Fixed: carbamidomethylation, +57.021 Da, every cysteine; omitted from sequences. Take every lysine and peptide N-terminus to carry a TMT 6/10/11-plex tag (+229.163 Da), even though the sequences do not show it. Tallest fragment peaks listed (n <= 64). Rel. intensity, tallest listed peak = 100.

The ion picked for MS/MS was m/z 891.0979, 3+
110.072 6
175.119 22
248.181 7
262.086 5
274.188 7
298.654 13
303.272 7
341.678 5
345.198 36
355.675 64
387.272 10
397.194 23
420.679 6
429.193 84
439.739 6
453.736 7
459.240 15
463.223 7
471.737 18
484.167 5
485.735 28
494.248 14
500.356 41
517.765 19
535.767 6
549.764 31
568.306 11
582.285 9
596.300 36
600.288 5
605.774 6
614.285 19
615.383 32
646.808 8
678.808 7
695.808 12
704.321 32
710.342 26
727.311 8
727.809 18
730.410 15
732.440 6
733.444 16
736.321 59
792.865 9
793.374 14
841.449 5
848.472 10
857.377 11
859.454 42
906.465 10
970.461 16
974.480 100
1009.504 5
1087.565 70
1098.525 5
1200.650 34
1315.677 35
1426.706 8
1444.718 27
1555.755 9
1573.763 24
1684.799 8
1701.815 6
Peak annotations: y1 (175.12), y2 (274.19), y3 (387.27), y4 (500.36), y5 (615.38), y6 (730.41), y7 (859.45), y8 (974.48), y9 (1087.57), y10 (1200.65), y11 (1315.68), y12 (1444.72), y13 (1573.76), y14 (1701.82), b1 (345.20), b2 (459.24), b3 (596.30), b3²⁺ (298.65), b4 (710.34), b4²⁺ (355.68), b5 (857.38), b5²⁺ (429.19), b6 (970.46), b6²⁺ (485.74), b7 (1098.53), b7²⁺ (549.76), b8²⁺ (614.29), b9²⁺ (678.81), b10²⁺ (736.32), b11²⁺ (792.87), y7-H2O (841.45), y12-H2O (1426.71), y13-H2O (1555.76), y14-NH3 (1684.80), b5-NH3²⁺ (420.68), b6-CH4SO (906.47), b8-NH3²⁺ (605.77), b10-H2O²⁺ (727.31), b10-NH3²⁺ (727.81), a3 (568.31), int. NM[+15.9949] (262.09), immonium H (110.07)
Likeliest peptide: N[+0.9840]NHNM[+15.9949]LQEEDLIDEDDILVR
Est. probability: 95%
Also possible: n/a
Chemical formula: C108[13C]4H180N29[15N]O43S
Calculated mass: 2670.2646 Da
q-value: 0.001
From protein: Complement C4-B (C4b, P01029)
Location: 754-773

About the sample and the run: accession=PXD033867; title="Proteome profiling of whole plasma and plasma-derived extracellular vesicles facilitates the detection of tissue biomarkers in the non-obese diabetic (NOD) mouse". This one is from Mus musculus. Sample details: strain: NOD; fraction: HiRIEF fraction 02. The protein sample was treated with trypsin for digestion. The spectra come from Q Exactive HF, and fragmentation was by HCD.